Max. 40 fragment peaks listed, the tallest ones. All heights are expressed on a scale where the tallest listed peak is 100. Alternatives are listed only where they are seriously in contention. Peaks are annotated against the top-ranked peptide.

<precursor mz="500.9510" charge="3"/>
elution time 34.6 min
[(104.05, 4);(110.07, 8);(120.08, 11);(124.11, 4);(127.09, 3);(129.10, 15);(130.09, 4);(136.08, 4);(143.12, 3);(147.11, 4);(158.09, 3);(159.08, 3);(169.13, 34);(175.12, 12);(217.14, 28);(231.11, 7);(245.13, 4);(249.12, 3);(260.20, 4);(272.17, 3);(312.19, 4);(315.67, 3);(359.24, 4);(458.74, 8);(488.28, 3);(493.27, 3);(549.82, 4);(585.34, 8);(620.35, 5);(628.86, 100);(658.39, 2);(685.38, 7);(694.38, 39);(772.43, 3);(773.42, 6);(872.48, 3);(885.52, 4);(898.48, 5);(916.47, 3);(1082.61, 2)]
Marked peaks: immonium M (104.05), y1-NH3 (158.09), int SA (159.08), y1 (175.12), a2 (217.14), b2 (245.13), y3 (359.24), y4 (488.28), y10^2 (549.82), y11^2 (585.34), y12-NH3^2 (620.35), y12^2 (628.86), y6 (658.39), y13-H2O^2 (685.38), y13^2 (694.38), y7 (772.43), y8 (885.52)
Possible peptides: {"IMSAGRLNGIEIAR": 0.99}
Matched intensity: 62%
Bond coverage: 10 of 13
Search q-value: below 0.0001

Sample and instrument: The sample was taken from Burkholderia sp. H5.7(2011). Sample conditions: strain: SRS-46; genome: SAMN08567954; material: cells; treatment: uranyl nitrate; dose: 1000 µM uranium; time: 1 day; medium: 4 M medium with 0.04% yeast extract. Peptides were generated by digestion with trypsin. Instrument = Q Exactive.